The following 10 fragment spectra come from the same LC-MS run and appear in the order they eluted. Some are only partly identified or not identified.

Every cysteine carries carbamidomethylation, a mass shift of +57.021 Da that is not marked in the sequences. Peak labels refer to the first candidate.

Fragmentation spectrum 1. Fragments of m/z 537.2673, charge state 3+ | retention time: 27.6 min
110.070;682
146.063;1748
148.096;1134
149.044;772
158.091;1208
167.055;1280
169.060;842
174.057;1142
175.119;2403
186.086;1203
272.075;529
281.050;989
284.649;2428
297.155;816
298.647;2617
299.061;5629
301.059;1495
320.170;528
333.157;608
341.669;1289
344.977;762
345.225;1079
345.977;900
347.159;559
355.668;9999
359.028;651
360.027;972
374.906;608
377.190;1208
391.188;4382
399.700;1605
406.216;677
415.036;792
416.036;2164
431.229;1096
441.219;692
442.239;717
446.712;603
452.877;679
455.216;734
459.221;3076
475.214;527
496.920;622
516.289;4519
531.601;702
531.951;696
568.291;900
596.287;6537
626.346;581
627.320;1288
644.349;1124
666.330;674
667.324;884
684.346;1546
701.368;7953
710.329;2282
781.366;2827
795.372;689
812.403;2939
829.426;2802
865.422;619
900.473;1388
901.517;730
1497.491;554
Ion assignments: [(175.12, "y1"), (345.23, "y3"), (516.29, "y5"), (644.35, "y6"), (701.37, "y7"), (829.43, "y8"), (900.47, "y9"), (596.29, "b4"), (298.65, "b4(2+)"), (710.33, "b5"), (355.67, "b5(2+)"), (781.37, "b6"), (391.19, "b6(2+)"), (455.22, "b7(2+)"), (158.09, "y1-17"), (442.24, "y4-17"), (627.32, "y6-17"), (684.35, "y7-17"), (812.40, "y8-17"), (441.22, "b3-18"), (347.16, "b5-17(2+)"), (475.21, "b8-17(2+)"), (431.23, "a3"), (568.29, "a4"), (186.09, "internal-NA"), (110.07, "immonium H")]
Possible sequences:
- MEK[+70.0419]HNAQGQGNGLR (85%)
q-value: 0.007; Source protein: Protein phosphatase 1A (Ppm1a, P49443); Location: 10-23

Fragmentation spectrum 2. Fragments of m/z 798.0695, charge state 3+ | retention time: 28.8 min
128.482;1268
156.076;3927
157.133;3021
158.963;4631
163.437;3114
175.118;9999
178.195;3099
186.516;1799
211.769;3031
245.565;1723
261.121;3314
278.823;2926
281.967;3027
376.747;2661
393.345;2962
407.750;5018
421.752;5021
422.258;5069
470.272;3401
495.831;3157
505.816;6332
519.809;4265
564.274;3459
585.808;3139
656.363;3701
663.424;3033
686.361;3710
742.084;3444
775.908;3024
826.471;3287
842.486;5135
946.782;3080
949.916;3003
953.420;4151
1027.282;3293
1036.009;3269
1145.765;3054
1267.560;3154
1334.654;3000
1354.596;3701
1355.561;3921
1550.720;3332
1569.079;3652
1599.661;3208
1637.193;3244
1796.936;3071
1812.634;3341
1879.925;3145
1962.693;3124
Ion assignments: [(175.12, "y1"), (564.27, "y4"), (953.42, "y8"), (1267.56, "y11"), (1354.60, "y12"), (1550.72, "y14"), (686.36, "b6"), (842.49, "b7"), (421.75, "b7(2+)"), (470.27, "b8(2+)"), (519.81, "b9(2+)"), (1036.01, "b19-18(2+)"), (422.26, "b7(2+) M+1")]
Possible sequences:
- LCK[+28.0313]AQGK[+28.0313]PVSGQESSQSPYER (35%)

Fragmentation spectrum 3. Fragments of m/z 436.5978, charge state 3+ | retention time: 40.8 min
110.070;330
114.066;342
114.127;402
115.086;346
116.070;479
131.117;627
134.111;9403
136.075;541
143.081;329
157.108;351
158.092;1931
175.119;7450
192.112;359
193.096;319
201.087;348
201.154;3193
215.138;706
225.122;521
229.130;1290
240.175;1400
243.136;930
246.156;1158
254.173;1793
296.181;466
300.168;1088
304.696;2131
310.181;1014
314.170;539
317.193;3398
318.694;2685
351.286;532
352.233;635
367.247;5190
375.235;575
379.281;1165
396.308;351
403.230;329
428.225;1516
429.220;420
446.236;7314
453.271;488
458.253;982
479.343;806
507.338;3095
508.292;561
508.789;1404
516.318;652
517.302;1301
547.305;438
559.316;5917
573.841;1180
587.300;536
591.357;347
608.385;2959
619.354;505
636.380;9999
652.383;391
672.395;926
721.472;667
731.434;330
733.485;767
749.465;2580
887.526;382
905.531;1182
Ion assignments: [(175.12, "y1"), (246.16, "y2"), (317.19, "y3"), (446.24, "y4"), (559.32, "y5"), (379.28, "b3"), (507.34, "b4"), (254.17, "b4(2+)"), (636.38, "b5"), (318.69, "b5(2+)"), (749.47, "b6"), (375.24, "b6(2+)"), (157.11, "y1-18"), (158.09, "y1-17"), (229.13, "y2-17"), (300.17, "y3-17"), (428.23, "y4-18"), (619.35, "b5-17"), (310.18, "b5-17(2+)"), (351.29, "a3"), (479.34, "a4"), (608.39, "a5"), (721.47, "a6"), (115.09, "internal-AA-28"), (143.08, "internal-AA"), (201.09, "internal-EA"), (215.14, "internal-EL-28"), (225.12, "internal-EL-18"), (243.14, "internal-EL"), (314.17, "internal-LEA"), (547.31, "internal-K[+32.0564]EQE")]
Possible sequences:
- [+32.0564]-GK[+32.0564]EQELLEAAR (90%)
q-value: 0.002

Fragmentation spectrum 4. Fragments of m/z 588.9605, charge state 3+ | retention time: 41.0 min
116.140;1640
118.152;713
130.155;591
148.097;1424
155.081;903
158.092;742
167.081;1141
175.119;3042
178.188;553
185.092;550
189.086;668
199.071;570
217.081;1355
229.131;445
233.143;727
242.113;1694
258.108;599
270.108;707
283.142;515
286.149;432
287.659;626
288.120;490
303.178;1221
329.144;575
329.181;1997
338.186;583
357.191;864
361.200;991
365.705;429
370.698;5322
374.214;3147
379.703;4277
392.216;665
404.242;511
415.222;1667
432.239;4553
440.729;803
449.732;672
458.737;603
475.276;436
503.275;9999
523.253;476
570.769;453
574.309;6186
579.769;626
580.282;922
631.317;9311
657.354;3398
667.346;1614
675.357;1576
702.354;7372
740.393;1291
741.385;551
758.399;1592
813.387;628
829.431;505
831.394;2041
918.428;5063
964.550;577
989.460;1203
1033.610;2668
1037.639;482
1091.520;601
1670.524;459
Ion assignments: [(175.12, "y1"), (303.18, "y3"), (374.21, "y4"), (631.32, "y7"), (702.35, "y8"), (831.39, "y9"), (918.43, "y10"), (989.46, "y11"), (233.14, "b2"), (361.20, "b4"), (432.24, "b5"), (503.28, "b6"), (574.31, "b7"), (675.36, "b8"), (158.09, "y1-17"), (229.13, "y2-17"), (286.15, "y3-17"), (357.19, "y4-17"), (813.39, "y9-18"), (657.35, "b8-18"), (758.40, "b9-18"), (829.43, "b10-18"), (404.24, "a5"), (189.09, "internal-SE-28"), (199.07, "internal-SE-18"), (217.08, "internal-SE"), (258.11, "internal-EAG"), (270.11, "internal-ASE-18"), (288.12, "internal-ASE"), (329.14, "internal-EAGA")]
Possible sequences:
- [+32.0564]-AEAGAAATTASEAGAEAGAR (90%)
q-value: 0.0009; Source protein: Armadillo repeat containing, X-linked 4 (Armcx4, E9PWM3); Location: 1707-1726

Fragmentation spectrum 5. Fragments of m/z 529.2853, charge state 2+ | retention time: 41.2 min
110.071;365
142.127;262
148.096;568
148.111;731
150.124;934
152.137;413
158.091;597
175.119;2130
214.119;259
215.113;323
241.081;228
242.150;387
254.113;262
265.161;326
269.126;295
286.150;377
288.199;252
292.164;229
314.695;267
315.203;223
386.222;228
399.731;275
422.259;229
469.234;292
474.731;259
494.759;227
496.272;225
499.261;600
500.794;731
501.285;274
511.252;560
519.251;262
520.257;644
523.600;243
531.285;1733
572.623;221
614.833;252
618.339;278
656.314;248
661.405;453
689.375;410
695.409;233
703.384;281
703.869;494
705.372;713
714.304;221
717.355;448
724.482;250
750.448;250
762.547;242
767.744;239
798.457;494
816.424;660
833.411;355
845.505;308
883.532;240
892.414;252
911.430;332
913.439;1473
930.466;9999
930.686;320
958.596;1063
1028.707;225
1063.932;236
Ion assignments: [(175.12, "y1"), (531.29, "y4"), (717.36, "y6"), (816.42, "y7"), (930.47, "y8"), (242.15, "b2"), (158.09, "y1-17"), (286.15, "y2-17"), (913.44, "y8-17"), (214.12, "internal-NV")]
Possible sequences:
- [+28.0313]-VNVADEVQR (90%)
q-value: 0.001; Source protein: Beta-adducin (Add2, Q9QYB8); Location: 443-451

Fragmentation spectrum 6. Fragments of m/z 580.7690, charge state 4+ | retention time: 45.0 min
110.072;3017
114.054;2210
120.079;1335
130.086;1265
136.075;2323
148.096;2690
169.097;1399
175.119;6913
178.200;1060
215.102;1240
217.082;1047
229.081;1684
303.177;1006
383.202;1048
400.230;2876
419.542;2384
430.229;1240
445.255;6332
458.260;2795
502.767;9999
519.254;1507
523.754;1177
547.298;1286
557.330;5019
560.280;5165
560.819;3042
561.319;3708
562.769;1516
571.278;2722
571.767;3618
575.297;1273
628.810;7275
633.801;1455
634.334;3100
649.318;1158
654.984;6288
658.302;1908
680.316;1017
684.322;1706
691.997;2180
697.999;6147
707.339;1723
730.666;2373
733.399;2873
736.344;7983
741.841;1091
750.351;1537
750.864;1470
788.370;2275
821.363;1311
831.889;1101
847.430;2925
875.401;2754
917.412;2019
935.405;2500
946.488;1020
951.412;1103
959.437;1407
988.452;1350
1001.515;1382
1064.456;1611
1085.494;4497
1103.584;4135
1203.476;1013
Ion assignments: [(175.12, "y1"), (303.18, "y2"), (400.23, "y3"), (547.30, "y4"), (634.33, "y5"), (733.40, "y6"), (445.26, "y7(2+)"), (502.77, "y8(2+)"), (560.28, "y9(2+)"), (628.81, "y10(2+)"), (419.54, "y10(3+)"), (750.35, "y12(2+)"), (831.89, "y13(2+)"), (875.40, "y14(2+)"), (571.28, "b5"), (658.30, "b6"), (821.36, "b7"), (935.41, "b8"), (1064.46, "b9"), (383.20, "y3-17"), (684.32, "y11-18(2+)"), (741.84, "y12-17(2+)"), (110.07, "immonium H"), (120.08, "immonium F"), (136.08, "immonium Y")]
Possible sequences:
- ADEGK[+70.0419]SYNEHDDRVSFPQR (35%)

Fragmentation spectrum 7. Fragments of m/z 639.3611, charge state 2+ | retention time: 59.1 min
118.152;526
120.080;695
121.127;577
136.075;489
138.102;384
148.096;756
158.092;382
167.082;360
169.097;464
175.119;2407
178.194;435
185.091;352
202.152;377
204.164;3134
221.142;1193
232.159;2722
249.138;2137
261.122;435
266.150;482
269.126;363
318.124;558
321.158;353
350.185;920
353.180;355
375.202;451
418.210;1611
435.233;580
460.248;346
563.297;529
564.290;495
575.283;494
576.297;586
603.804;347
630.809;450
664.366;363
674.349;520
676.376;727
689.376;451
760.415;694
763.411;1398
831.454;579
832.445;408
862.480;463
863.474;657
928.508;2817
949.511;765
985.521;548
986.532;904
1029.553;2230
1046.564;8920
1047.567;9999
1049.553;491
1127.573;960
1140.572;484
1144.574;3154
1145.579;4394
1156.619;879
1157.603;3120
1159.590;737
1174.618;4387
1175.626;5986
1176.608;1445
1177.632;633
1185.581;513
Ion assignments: [(175.12, "y1"), (435.23, "y3"), (563.30, "y5"), (676.38, "y6"), (763.41, "y7"), (862.48, "y8"), (949.51, "y9"), (1046.56, "y10"), (1174.62, "y11"), (232.16, "b2"), (158.09, "y1-17"), (321.16, "y2-17"), (418.21, "y3-17"), (1156.62, "y11-18"), (1157.60, "y11-17"), (204.16, "a2"), (167.08, "internal-PS-18"), (169.10, "internal-AP"), (185.09, "internal-PS"), (261.12, "internal-PY"), (136.08, "immonium Y"), (1047.57, "y10 M+1"), (1175.63, "y11 M+1")]
Possible sequences:
- [+32.0564]-AQPSVSLGAPYR (90%)
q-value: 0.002

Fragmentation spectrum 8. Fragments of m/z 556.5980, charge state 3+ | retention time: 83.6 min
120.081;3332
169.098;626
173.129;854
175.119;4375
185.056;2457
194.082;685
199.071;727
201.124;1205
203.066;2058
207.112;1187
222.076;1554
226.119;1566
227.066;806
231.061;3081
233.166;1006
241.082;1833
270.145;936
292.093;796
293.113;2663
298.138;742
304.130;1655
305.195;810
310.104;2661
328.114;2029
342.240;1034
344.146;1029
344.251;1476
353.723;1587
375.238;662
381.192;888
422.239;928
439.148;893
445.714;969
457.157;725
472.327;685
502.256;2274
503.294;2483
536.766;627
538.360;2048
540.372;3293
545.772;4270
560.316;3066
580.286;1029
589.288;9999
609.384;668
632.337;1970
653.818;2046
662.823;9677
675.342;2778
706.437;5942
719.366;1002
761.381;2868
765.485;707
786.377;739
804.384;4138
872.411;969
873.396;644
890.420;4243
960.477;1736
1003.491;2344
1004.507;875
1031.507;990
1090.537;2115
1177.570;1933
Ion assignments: [(175.12, "y1"), (503.29, "y4"), (632.34, "y5"), (761.38, "y6"), (381.19, "y6(2+)"), (890.42, "y7"), (445.71, "y7(2+)"), (502.26, "y8(2+)"), (1090.54, "y9"), (545.77, "y9(2+)"), (1177.57, "y10"), (589.29, "y10(2+)"), (662.82, "y11(2+)"), (719.37, "y12(2+)"), (231.06, "b2"), (344.15, "b3"), (872.41, "y7-18"), (873.40, "y7-17"), (536.77, "y9-18(2+)"), (580.29, "y10-18(2+)"), (653.82, "y11-18(2+)"), (203.07, "a2"), (173.13, "internal-SL-28"), (201.12, "internal-SL"), (120.08, "immonium F")]
Possible sequences:
- DDIFSSLEEEGK[+28.0313]DR (85%)
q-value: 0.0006; Source protein: Emerin (Emd, O08579); Location: 137-150

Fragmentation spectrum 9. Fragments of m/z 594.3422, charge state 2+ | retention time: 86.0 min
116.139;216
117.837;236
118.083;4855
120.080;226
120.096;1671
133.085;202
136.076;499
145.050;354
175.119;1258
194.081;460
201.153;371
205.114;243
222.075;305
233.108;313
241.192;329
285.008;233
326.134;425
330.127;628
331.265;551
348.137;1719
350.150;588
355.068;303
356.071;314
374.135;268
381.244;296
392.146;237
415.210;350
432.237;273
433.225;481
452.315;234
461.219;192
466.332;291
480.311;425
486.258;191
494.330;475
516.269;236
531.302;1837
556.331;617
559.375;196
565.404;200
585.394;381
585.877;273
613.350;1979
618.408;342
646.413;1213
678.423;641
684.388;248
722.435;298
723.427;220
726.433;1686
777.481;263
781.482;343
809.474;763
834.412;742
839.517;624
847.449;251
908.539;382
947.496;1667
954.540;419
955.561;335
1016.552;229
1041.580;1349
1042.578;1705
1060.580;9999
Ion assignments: [(175.12, "y1"), (432.24, "y3"), (531.30, "y4"), (834.41, "y7"), (947.50, "y8"), (1060.58, "y9"), (241.19, "b2"), (415.21, "y3-17"), (1042.58, "y9-18")]
Possible sequences:
- [+28.0313]-VLISTDVWAR (90%)
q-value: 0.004

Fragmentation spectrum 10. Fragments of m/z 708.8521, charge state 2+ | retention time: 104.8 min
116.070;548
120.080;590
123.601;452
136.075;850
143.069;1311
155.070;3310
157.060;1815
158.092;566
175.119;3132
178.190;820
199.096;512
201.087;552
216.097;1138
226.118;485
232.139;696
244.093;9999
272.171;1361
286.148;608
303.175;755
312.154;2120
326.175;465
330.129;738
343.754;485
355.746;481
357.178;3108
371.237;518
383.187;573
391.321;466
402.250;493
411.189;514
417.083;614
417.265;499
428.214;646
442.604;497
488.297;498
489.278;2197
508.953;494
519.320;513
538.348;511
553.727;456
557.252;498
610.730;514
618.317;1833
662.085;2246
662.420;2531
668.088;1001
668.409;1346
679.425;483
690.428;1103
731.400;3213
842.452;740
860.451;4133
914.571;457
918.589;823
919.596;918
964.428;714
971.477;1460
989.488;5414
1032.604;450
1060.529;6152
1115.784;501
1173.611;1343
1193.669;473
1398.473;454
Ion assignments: no assignments
Possible sequences: no reliable match

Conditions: The biological source of the sample is Mus musculus. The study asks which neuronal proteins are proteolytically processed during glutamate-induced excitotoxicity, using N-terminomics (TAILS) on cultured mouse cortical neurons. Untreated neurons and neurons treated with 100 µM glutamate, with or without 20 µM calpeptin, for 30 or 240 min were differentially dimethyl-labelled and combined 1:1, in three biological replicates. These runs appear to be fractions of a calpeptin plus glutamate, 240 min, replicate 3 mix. Peptides were generated by digestion with trypsin. Acquisition details: instrument LTQ Orbitrap, fragmentation HCD.